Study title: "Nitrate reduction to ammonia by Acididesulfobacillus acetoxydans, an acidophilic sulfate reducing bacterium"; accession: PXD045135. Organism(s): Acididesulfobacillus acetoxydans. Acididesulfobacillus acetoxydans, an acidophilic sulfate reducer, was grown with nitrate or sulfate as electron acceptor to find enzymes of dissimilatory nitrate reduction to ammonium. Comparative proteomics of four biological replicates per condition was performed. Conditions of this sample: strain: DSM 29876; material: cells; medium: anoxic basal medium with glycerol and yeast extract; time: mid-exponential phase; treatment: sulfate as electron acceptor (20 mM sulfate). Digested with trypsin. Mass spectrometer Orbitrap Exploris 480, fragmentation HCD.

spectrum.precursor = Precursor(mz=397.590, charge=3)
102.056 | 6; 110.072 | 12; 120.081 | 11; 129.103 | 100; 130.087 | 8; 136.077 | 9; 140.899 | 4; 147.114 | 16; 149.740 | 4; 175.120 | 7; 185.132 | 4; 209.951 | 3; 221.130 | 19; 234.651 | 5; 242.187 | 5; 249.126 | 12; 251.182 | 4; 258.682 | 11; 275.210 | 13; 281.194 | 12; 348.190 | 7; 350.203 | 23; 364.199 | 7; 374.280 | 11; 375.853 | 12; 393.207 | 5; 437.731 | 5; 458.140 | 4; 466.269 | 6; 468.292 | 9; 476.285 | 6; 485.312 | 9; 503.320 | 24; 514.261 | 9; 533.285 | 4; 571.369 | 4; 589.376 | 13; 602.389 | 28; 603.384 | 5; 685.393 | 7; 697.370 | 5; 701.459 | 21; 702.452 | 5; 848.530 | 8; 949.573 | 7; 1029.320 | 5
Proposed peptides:
- IKTFVVEVKK (99%)
Elemental formula: C57H99N13O14 | Calculated monoisotopic mass: 1189.7434 Da | Share of listed intensity explained: 55% | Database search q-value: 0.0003 | Species: Acididesulfobacillus acetoxydans | Observed mass: 1189.748 Da
Peak labels:
147.114: y1
275.210: y2
374.280: y3
503.320: y4
602.389: y5
701.459: y6
848.530: y7
949.573: y8
242.187: b2
589.376: b5
129.103: y1-H2O
130.087: y1-NH3
485.312: y4-H2O
571.369: b5-H2O
102.056: immonium E
120.081: immonium F